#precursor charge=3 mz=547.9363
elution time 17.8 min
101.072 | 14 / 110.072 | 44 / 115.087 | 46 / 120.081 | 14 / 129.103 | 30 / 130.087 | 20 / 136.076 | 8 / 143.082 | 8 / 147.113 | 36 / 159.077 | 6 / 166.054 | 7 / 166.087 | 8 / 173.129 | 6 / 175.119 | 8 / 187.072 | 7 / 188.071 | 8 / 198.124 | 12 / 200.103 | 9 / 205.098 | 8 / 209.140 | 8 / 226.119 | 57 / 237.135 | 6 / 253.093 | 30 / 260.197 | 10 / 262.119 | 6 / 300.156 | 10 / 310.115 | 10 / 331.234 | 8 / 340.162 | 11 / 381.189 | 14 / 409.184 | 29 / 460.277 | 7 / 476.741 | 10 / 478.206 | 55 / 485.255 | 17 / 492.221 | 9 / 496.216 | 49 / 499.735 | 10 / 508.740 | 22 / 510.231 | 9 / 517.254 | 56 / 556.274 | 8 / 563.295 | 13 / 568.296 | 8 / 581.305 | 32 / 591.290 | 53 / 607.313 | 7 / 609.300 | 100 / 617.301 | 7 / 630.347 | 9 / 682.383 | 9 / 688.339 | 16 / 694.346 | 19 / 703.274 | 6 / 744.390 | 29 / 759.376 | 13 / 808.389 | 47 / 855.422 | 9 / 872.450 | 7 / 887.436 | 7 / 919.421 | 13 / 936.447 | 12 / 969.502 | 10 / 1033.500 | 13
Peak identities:
y1 +K 147.11
y2 +I 260.20
y3 +A 331.23
y4 +E 460.28
y5 +M[Oxidation] 607.31
y6 +S 694.35
y7 +N 808.39
y8 +Q 936.45
y9 +P 1033.50
y9++ 517.25
b2 +HD 253.09
b3 +G 310.12
b4 +V 409.18
b4++ 205.10
b5 +S 496.22
b6 +L 609.30
y1-H2O 129.10
y1-NH3 130.09
y6-CH4SO 630.35
y7-CH4SO 744.39
y8-CH4SO 872.45
y8-NH3 919.42
y9-CH4SO 969.50
y9-CH4SO++ 485.26
y9-NH3++ 508.74
b5-H2O 478.21
b6-H2O 591.29
b7-H2O 688.34
a4 381.19
a6 581.31
int(PQ-CO) 198.12
int(PQ) 226.12
int(PQN) 340.16
int(PQNSM[Oxidation]E) 703.27
Imm-Q 101.07
Imm-H 110.07
Matches:
1. HDGVSLPQNSM[Oxidation]EAIK (confidence 99%)
Modified residues: oxidation on M11; Formula: C68H112N20O25S; Backbone bonds with an ion: 13 of 14; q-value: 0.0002; Peptide ends: one end was not made by the enzyme; Order not shown by the fragments: H1-D2

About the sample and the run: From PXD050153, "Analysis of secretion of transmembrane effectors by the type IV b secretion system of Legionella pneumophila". Organism: Legionella pneumophila. For digestion, trypsin was used. Precursors were fragmented using HCD; instrument: Q Exactive.